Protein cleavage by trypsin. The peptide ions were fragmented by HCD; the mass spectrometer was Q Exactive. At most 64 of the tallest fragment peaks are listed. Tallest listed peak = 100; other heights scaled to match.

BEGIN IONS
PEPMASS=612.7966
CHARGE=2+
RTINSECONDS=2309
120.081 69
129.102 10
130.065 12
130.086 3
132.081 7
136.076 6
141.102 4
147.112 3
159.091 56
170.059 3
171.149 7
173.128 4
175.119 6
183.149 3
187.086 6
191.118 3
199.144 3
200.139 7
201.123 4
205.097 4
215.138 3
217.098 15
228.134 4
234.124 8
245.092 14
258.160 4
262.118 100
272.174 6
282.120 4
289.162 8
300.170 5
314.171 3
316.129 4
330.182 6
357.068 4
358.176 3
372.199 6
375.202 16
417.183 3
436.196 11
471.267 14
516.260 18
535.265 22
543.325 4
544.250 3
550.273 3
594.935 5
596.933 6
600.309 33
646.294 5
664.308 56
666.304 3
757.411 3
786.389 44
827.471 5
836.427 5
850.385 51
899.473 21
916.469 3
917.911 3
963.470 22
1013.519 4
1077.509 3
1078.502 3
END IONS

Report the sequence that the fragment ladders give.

A neutral mass of 1223.579 Da follows from the precursor at m/z 612.7966 with charge 2+.

y series, read from the C-terminus, starting from water plus a proton (19.018):
y1 175.119: +156.101 = R
y(n) 289.162: +114.043 = maybe N, or G + G
y(n) 436.196: +147.034 = M(+15.99)
y(n) 535.265: +99.069 = V
y(n) 664.308: +129.043 = E
y(n) 850.385: +186.077 = W
y(n) 963.470: +113.085 = L/I
y(n) 1077.509: +114.039 = N
The gap from the last y ion to the whole peptide (MH+) is 147.08, which corresponds to F

Stepping through the b ions from the N-terminus, beginning from a proton (1.007):
b2 262.118: +261.111 = a gap consistent with F + N
b3 375.202: +113.084 = L/I

From these steps alone: FNLWEVM(ox)[114.043 Da]R. L is written for L/I.

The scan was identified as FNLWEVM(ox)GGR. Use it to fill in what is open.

GG weighs 114.043, for the gap of 114.043.
The whole peptide comes to 1223.576 Da, against 1223.579 measured.

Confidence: 0.99
What each peak is: b2 = 262.118 | immonium F = 120.081 | y6 = 664.308 | immonium W = 159.091 | y7 = 850.385 | y7-CH4SO = 786.389 | y6-CH4SO = 600.309 | y5 = 535.265 | y8 = 963.470 | y8-CH4SO = 899.473 | b3 = 375.202 | b2-NH3 = 245.092 | y5-CH4SO = 471.267 | y4 = 436.196 | a2 = 234.124 | y3 = 289.162 | internal NL-CO = 200.139 | internal LW-CO = 272.174 | y4-CH4SO = 372.199 | y1 = 175.119 | internal LW = 300.170 | y6-H2O = 646.294 | internal NL = 228.134 | y9-CH4SO = 1013.519 | internal WE = 316.129 | b3-NH3 = 358.176 | y7-NH3^2 = 417.183 | b4-NH3 = 544.250 | y9 = 1077.509